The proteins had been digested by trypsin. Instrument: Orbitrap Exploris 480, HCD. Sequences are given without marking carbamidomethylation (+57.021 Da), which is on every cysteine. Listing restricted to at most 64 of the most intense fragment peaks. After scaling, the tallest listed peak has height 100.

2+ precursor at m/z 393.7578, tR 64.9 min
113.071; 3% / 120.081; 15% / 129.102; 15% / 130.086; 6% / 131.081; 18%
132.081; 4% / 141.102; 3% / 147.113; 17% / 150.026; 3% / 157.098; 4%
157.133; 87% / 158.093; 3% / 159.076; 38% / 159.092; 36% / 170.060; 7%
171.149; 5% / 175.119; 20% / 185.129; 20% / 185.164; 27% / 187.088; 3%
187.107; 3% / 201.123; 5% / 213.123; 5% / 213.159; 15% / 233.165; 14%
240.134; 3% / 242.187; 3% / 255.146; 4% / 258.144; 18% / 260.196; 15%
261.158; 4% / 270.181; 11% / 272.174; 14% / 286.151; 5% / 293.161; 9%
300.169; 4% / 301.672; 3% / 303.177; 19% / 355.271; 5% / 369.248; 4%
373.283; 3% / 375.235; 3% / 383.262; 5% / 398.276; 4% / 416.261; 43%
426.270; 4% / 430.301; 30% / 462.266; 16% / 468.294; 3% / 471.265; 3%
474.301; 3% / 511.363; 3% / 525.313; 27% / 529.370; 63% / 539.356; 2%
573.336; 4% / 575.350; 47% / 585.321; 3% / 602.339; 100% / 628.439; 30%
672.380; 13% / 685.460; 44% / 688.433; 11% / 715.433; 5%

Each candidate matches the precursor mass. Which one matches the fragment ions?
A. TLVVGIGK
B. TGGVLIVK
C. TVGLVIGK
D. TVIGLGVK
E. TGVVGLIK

Answer: E

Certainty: 99%
Peak annotations: y1-18 (129.102), y1-17 (130.086), a2 (131.081), y1 (147.113), b2 (159.076), b3-18 (240.134), y2-18 (242.187), b3 (258.144), y2 (260.196), internal VGL (270.181), y3-18 (355.271), internal VVGL (369.248), y3 (373.283), internal VGLI (383.262), y4 (430.301), y5 (529.370), y6 (628.439), y7 (685.460)